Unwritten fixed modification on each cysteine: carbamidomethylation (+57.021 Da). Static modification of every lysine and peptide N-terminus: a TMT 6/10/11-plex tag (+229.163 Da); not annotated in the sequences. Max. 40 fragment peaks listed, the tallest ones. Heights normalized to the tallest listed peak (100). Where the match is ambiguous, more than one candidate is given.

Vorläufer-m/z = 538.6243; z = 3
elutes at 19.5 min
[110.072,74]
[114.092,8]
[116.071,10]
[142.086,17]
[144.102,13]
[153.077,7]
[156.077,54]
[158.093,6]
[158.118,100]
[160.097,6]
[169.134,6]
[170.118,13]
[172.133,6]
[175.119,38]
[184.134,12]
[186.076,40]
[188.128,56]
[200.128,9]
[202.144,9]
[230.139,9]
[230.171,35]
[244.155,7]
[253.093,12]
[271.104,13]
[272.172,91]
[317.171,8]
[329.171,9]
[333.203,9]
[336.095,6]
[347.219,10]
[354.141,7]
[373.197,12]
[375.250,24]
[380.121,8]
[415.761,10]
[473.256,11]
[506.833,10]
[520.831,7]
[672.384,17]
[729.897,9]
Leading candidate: NEKPLTSDDH (secure, 99%)
PTMs: only the fixed ones
Formula: C63[13C]8H114N16[15N]2O24
Monoisotopic mass: 1612.8462 Da
Precursor error: +3.0 ppm
Matched intensity: 30%
Bond coverage: 5 of 9
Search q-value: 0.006
Protein match: Myomesin-1 (Myom1, Q62234)
Neutral mass: 1612.851 Da
Fragment assignments: {"110.072": "Imm-H", "156.077": "y1", "230.171": "whole tag", "253.093": "y2-H2O", "271.104": "y2", "415.761": "b3++", "473.256": "b2", "520.831": "b5++", "672.384": "b8++", "729.897": "b9++"}

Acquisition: The biological material was derived from Mus musculus. Muscle cryosections lysed in SDS, filter-aided digestion with trypsin, TMT10plex labelling, IPG-IEF pH 3.7-4.9 peptide fractionation; nanoLC C18 with DMSO/formic acid gradient, Q Exactive data-dependent top-5 HCD. The sample: strain: C57BL/6 background; material: tibialis anterior muscle; health: mixed: healthy and Duchenne muscular dystrophy models; time: 80 weeks of age; multiplexed genotypes: wild type, mdx, mdx52 (3 mice each); fraction: IEF fraction 45. Protease for the digest: trypsin. MS2 spectra: HCD, acquired on Q Exactive.